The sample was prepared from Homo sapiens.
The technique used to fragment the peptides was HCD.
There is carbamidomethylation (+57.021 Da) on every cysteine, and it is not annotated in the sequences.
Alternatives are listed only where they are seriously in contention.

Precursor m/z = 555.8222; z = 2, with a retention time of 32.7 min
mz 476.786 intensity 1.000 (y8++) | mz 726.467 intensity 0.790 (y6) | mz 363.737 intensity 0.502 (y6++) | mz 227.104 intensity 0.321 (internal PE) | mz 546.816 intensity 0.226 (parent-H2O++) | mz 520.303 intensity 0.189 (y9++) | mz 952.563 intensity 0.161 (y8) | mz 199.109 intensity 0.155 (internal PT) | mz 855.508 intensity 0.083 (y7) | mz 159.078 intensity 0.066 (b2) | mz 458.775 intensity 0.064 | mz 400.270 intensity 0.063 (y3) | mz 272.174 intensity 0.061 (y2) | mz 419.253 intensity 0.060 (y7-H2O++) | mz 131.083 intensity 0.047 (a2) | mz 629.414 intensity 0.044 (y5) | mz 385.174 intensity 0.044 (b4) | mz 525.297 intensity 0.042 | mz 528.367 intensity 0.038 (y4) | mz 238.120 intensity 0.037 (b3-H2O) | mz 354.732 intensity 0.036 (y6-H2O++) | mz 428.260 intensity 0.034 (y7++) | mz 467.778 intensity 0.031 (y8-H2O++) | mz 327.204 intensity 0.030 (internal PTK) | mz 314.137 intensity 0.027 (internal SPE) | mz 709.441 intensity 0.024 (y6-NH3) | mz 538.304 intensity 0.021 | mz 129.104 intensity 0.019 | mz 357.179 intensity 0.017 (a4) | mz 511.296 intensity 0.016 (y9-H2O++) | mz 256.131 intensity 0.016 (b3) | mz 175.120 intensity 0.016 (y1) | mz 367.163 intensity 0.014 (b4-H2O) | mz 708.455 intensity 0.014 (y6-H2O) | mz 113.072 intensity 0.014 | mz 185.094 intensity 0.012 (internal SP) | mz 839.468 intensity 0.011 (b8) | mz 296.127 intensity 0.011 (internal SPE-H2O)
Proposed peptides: {"ASPEPTKKPR": "firm, 99%"}
Modifications: none | Elemental formula: C48H83N15O15 | Theoretical neutral mass: 1109.6193 Da | Mass error: +9.5 ppm | Share of listed intensity explained: 96% | Bond coverage: 9 of 9 | Protein: 6-phosphofructo-2-kinase/fructose-2,6-bisphosphatase 3 (PFKFB3, Q16875) | Protein positions: 466-475 | Residues whose order the peaks leave open: none